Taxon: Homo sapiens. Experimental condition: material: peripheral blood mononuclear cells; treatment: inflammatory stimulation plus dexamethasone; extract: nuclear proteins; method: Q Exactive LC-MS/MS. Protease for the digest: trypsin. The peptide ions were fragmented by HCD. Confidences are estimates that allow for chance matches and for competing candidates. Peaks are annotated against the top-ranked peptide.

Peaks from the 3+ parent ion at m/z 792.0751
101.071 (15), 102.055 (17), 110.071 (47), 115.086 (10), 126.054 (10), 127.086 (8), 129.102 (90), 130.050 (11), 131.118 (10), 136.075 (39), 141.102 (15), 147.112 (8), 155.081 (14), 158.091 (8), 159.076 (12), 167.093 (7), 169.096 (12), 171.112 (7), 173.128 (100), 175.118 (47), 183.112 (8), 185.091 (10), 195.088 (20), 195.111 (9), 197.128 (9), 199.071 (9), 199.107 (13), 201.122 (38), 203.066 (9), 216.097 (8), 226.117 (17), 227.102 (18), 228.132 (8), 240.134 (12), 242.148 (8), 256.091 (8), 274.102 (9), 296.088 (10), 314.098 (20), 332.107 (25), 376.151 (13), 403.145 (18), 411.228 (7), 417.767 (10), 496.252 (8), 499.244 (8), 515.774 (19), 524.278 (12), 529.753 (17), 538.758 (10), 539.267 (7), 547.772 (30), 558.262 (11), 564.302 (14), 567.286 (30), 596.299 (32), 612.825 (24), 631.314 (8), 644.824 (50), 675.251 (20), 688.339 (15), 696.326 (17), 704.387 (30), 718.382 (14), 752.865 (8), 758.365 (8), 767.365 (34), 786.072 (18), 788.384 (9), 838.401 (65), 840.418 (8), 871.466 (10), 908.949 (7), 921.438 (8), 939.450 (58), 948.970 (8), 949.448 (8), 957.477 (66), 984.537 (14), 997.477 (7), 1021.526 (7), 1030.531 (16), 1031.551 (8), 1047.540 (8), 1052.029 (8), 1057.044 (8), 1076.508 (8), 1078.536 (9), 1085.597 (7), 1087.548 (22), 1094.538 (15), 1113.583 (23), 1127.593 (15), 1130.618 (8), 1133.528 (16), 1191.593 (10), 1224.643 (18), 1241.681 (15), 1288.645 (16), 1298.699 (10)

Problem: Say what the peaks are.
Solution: 102.055 is E immonium, 110.071 is H immonium, 136.075 is Y immonium, 158.091 is y1-NH3, 159.076 is internal AS, 167.093 is internal GH-CO, 171.112 is internal VA, 173.128 is a2, 175.118 is y1, 183.112 is b2-H2O, 195.088 is internal GH, 201.122 is b2, 216.097 is internal ASG, 496.252 is y4, 529.753 is y10-H2O^2, 538.758 is y10^2, 558.262 is y11-H2O^2, 567.286 is y5, 612.825 is b12-NH3^2, 631.314 is y12^2, 696.326 is y6, 718.382 is b14^2, 767.365 is y7, 786.072 is prec-H2O^3, 838.401 is y8, 871.466 is b9, 921.438 is y9-H2O, 939.450 is y9, 984.537 is b10, 1052.029 is y20^2, 1076.508 is y10, 1078.536 is y21-H2O^2, 1085.597 is a11, 1087.548 is y21^2, 1113.583 is b11, 1133.528 is y11, 1224.643 is b12-NH3, 1241.681 is b12, 1298.699 is b13

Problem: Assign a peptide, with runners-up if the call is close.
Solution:
#1 TVASGGRELIEKGHTAAEASYAR [0.99]

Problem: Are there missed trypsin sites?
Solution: 2, C-terminal to R7 and K12.